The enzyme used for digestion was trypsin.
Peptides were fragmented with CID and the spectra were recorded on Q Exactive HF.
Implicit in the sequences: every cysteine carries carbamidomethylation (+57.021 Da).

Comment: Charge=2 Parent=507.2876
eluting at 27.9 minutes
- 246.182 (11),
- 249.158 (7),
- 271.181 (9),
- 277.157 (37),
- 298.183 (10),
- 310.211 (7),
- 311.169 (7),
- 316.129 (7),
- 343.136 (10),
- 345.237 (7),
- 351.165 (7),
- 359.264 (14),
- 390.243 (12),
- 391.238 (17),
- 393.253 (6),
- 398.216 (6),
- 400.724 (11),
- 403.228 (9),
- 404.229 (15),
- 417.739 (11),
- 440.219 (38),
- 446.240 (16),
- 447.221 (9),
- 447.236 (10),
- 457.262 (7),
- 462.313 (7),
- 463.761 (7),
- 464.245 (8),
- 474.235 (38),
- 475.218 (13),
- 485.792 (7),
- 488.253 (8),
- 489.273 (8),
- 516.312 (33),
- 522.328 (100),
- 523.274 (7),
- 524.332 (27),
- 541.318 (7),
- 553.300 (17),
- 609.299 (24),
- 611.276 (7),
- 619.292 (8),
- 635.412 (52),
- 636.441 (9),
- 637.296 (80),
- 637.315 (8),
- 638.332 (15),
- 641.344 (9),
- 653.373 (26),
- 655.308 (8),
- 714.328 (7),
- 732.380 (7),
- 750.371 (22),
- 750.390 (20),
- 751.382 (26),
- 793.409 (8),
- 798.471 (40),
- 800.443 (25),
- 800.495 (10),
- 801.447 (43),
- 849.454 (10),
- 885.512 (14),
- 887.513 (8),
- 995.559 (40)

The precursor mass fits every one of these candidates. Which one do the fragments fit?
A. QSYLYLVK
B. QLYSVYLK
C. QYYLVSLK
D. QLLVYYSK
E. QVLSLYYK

Option A: QSYLYLVK.

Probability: 99%
Fragment ions: 522.328 [y4], 637.296 [b5-H2O], 635.412 [y5], 798.471 [y6], 440.219 [internal YLY], 474.235 [b4-H2O], 750.390 [b6-H2O], 553.300 [internal YLYL], 885.512 [y7], 359.264 [y3], 475.218 [b4-NH3], 246.182 [y2], 849.454 [b7-H2O], 655.308 [b5], 351.165 [a3]